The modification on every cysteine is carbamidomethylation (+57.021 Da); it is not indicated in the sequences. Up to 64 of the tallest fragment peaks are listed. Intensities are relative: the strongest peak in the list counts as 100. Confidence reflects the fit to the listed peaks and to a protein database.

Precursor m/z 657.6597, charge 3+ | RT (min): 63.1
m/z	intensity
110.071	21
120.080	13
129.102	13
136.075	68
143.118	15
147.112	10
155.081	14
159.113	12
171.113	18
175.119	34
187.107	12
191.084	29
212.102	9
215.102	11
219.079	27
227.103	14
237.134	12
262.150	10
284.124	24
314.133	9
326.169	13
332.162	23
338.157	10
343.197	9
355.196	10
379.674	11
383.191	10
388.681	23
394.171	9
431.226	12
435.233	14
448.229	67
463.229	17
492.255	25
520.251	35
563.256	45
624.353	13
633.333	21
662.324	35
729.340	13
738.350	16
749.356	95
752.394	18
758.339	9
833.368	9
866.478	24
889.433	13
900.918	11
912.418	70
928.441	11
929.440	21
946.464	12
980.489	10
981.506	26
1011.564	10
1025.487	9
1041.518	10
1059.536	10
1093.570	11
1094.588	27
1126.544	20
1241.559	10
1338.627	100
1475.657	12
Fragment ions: 175.119 (y1+), 262.150 (y2+), 448.229 (y3+), 563.256 (y4+), 662.324 (y5+), 749.356 (y6+), 912.418 (y7+), 1126.544 (y9+), 1338.627 (y11+), 738.350 (y12++), 929.440 (y16++), 171.113 (b2+), 633.333 (b6+), 946.464 (b9+), 1059.536 (b10+), 729.340 (y12-H2O++), 928.441 (b9-H2O+), 143.118 (a2+), 155.081 (int. GP), 159.113 (int. SV-CO), 187.107 (int. SV), 215.102 (int. VD), 227.103 (int. PE), 237.134 (int. VH), 284.124 (int. GPE), 314.133 (int. PDT), 326.169 (int. PEV), 383.191 (int. GPEV), 463.229 (int. PEVH), 110.071 (immonium H), 136.075 (immonium Y)
Interpretation: LGPEVHPDTIYSVDWSR (almost certain)
Monoisotopic mass: 1969.9534 Da
Explained intensity: 63%
Backbone bonds with an ion: 13 of 16
Protein: Coronin-1A (CORO1A, P31146)
Protein positions: 170-186
Species: Homo sapiens
Order taken from the database: P3-V5, P7-D8

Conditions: The sample was prepared from Homo sapiens. Sample conditions: clinical group: histologically normal; time: adult; material: B cells; extract: basic reversed-phase peptide fractionation; method: basic reversed-phase fractionation, LTQ Orbitrap Elite; fraction: 14. The data were collected using HCD fragmentation.